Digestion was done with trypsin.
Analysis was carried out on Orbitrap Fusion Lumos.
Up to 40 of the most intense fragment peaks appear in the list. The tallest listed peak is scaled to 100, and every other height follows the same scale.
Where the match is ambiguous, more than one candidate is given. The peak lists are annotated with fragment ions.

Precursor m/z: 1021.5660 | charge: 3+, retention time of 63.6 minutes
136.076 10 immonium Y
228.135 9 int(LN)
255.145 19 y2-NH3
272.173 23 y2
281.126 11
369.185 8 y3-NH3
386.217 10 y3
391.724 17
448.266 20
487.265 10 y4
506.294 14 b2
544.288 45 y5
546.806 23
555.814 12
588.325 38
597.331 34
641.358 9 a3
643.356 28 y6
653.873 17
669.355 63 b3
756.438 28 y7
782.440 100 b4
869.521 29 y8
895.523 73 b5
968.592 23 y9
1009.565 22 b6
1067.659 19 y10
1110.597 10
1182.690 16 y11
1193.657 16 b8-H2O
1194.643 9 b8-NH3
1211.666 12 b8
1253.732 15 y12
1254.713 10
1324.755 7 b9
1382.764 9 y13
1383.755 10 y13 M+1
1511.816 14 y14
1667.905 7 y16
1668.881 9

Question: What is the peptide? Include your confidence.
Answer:
1) [+304.2071]-SNYLLNTTIAGVEEADVVLLVGTNPR, high

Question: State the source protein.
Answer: NADH-ubiquinone oxidoreductase 75 kDa subunit, mitochondrial (Ndufs1, Q91VD9), residues 383 to 408.

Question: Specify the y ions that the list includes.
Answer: y2, y3, y4, y5, y6, y7, y8, y9, y10, y11, y12, y13, y14 and y16.